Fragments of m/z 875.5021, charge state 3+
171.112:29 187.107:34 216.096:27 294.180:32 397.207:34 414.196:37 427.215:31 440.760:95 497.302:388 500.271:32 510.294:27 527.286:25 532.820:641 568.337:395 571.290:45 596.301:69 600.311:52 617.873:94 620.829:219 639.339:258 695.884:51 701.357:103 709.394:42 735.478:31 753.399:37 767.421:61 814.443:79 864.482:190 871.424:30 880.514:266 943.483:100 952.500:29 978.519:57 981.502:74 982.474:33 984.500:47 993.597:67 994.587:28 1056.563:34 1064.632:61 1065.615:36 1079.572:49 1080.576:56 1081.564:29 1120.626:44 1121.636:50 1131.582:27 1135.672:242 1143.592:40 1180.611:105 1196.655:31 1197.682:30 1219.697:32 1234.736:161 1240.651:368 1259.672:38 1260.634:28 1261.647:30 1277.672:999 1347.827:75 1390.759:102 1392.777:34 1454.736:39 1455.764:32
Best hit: K(cm)IAEPIGLIAAVIPTTNPTSTAIFK (0.75)
Peak assignments: 1277.672 is y12; 532.820 is b10 2+; 568.337 is b11 2+; 497.302 is b9 2+; 880.514 is b8; 639.339 is y12 2+; 1135.672 is b11; 864.482 is y8; 1234.736 is b12; 1180.611 is y11; 1390.759 is y13; 440.760 is b8 2+; 617.873 is b12 2+; 1347.827 is b13; 993.597 is b9; 1064.632 is b10; 978.519 is y9; 1080.576 is y10 isotope; 695.884 is y13 2+; 1079.572 is y10; 1259.672 is y12-H2O; 414.196 is internal-PTTN; 397.207 is internal-EPIG; 500.271 is b4; 294.180 is y2; 1219.697 is y24 2+; 1261.647 is y12-NH3 isotope; 171.112 is internal-IG; 1260.634 is y12-NH3; 216.096 is internal-TN

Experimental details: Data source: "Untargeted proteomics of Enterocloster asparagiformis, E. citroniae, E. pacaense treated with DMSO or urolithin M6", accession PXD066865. Anaerobic cultures treated 4 h with 50 µM urolithin M6 or DMSO; cells pelleted, PBS-washed, sonicated in Tris/NaCl lysis buffer with protease inhibitors; soluble proteins analysed by untargeted LC-MS/MS on an Orbitrap Fusion. The sample: material: cell lysate; treatment: vehicle (DMSO); time: 4 h. Protease: trypsin. The instrument in this experiment was Orbitrap Fusion.